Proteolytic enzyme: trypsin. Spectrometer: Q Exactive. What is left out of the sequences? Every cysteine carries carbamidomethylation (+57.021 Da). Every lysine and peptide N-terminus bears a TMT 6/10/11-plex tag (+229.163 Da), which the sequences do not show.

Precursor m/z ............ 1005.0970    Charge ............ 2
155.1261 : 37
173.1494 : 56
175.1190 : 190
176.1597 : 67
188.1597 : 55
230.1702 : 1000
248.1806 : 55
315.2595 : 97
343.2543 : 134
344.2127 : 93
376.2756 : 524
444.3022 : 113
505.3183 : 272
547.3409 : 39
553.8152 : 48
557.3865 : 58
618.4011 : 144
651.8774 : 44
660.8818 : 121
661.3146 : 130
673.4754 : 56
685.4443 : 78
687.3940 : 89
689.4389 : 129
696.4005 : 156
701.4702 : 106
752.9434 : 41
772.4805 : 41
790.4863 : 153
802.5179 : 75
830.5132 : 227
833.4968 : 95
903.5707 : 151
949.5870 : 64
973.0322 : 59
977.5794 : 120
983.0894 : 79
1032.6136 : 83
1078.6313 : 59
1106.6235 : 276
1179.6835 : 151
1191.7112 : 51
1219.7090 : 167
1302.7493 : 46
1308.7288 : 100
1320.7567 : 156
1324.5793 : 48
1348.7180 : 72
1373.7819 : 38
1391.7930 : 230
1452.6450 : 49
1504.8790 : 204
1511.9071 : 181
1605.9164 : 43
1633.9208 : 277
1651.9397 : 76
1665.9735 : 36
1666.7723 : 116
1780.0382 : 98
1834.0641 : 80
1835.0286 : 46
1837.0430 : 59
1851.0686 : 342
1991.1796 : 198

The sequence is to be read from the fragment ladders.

The precursor's neutral mass is 2008.179 Da, given m/z 1005.0970 and charge 2+.

y series read C-terminus first; origin at water plus a proton (19.018):
y1 376.2756: +357.2578 = K(+229.16)
y2 505.3183: +129.0427 = E
y3 618.4011: +113.0828 = L/I
y4 689.4389: +71.0378 = A
y5 790.4863: +101.0474 = T
y6 903.5707: +113.0844 = L/I
y7 1032.6136: +129.0429 = E
y8 1179.6835: +147.0699 = F
y9 1308.7288: +129.0453 = E
y10 1665.9735: +357.2447 = K(+229.16)
From: last y ion; to: whole peptide (MH+); difference: 343.21 = N with the terminal +229.16

Start at 1.007 (a proton) and follow the b series from the N-terminus:
b1 344.2127: +343.2054 = N with the terminal +229.16
b2 701.4702: +357.2575 = K(+229.16)
b3 830.5132: +129.0430 = E
b4 977.5794: +147.0662 = F
b5 1106.6235: +129.0441 = E
b6 1219.7090: +113.0855 = L/I
b7 1320.7567: +101.0477 = T
b8 1391.7930: +71.0363 = A
b9 1504.8790: +113.0860 = L/I
b10 1633.9208: +129.0418 = E
From the final b ion to the whole peptide (MH+ minus water): 357.26 = K(+229.16)

The spectrum matches NKEFELTAIEK, whose calculated mass is 2008.181 Da. The masses do not tell L from I, so that choice is not read from the ladders.

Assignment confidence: 0.99
Peaks accounted for:
230.1702 → cleaved tag
344.2127 → b1
376.2756 → y1
505.3183 → y2
553.8152 → b5(2+)
618.4011 → y3
651.8774 → b7-H2O(2+)
660.8818 → b7(2+)
673.4754 → a2
687.3940 → b8-H2O(2+)
689.4389 → y4
696.4005 → b8(2+)
701.4702 → b2
752.9434 → b9(2+)
772.4805 → y5-H2O
790.4863 → y5
802.5179 → a3
830.5132 → b3
833.4968 → y10(2+)
903.5707 → y6
949.5870 → a4
977.5794 → b4
1032.6136 → y7
1078.6313 → a5
1106.6235 → b5
1179.6835 → y8
1191.7112 → a6
1219.7090 → b6
1302.7493 → b7-H2O
1308.7288 → y9
1320.7567 → b7
1373.7819 → b8-H2O
1391.7930 → b8
1504.8790 → b9
1605.9164 → a10
1633.9208 → b10
1665.9735 → y10